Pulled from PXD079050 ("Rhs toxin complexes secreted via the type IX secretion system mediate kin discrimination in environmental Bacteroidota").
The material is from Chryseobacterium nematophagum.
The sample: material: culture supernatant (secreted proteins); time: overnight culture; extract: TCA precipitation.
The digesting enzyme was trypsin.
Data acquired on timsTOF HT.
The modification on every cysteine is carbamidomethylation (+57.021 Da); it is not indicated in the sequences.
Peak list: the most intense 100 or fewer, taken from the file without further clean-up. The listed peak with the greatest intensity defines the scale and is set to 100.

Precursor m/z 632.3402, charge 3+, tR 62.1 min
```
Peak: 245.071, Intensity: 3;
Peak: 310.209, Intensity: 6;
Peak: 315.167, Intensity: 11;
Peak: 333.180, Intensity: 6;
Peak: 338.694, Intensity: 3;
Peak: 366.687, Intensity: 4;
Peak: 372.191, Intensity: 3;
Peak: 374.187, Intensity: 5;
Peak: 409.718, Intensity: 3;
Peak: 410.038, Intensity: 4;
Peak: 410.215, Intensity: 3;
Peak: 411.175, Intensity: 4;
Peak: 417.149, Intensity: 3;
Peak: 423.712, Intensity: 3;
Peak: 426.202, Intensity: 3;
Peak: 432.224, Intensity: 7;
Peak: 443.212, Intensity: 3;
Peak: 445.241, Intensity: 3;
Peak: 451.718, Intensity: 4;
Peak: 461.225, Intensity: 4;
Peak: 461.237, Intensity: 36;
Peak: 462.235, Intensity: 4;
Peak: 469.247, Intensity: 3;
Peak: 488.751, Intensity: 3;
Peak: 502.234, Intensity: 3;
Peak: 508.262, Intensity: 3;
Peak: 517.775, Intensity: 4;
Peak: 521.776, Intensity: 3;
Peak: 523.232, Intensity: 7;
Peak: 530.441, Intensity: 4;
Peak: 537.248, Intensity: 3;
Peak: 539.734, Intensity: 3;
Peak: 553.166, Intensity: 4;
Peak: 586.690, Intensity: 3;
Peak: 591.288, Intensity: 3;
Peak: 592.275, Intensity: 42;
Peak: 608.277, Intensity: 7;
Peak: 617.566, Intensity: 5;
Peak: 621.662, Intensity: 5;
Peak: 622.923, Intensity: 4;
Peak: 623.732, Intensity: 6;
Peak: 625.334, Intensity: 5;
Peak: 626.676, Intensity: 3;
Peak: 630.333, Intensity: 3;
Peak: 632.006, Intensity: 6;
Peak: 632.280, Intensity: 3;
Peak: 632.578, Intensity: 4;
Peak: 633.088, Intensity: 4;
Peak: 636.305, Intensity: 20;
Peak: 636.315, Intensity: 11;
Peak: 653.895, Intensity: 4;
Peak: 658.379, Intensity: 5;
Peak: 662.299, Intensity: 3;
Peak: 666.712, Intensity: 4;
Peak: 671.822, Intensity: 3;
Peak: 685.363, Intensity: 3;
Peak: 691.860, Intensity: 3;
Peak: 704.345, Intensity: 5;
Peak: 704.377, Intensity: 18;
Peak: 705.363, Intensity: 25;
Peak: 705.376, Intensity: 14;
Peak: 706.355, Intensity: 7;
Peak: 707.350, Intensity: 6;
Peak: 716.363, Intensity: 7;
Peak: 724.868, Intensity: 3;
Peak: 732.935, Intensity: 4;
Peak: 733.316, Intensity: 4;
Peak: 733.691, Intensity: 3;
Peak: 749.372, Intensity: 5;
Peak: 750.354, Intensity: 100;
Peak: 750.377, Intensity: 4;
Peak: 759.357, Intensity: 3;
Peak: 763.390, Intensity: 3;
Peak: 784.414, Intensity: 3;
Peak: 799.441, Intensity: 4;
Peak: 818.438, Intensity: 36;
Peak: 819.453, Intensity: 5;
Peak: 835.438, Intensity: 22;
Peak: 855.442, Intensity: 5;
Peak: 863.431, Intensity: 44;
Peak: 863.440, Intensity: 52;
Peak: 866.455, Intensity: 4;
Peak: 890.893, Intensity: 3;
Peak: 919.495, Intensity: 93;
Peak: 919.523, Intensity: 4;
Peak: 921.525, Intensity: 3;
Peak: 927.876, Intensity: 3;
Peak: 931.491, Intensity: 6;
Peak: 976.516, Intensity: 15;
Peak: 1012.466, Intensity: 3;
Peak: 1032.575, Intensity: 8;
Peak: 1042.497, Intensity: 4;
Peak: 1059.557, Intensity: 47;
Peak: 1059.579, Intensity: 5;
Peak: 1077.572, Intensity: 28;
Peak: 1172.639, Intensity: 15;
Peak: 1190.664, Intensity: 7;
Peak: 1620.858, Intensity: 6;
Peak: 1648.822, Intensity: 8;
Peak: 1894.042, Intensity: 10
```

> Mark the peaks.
{"333.18": "y3 +Q[Deamidated]GK", "461.24": "y5 +GA", "592.28": "y6 +M", "705.36": "y7 +L", "818.44": "y8 +L", "409.72": "y8++", "919.50": "y9 +T", "1032.58": "y10 +I", "523.23": "b6", "636.32": "b7 +I", "750.35": "b8 +N", "863.44": "b9 +L", "432.22": "b9++", "976.52": "b10 +I", "1077.57": "b11 +T", "1190.66": "b12 +L", "315.17": "y3-H2O", "733.32": "b8-NH3", "423.71": "b9-NH3++", "1059.56": "b11-H2O", "1172.64": "b12-H2O", "866.46": "b18-NH3++", "626.68": "parent-NH3+++"}

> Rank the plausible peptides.
AAAHGDINLITLLMGAQ[Deamidated]GK
Est. probability: 98%
Next best: none close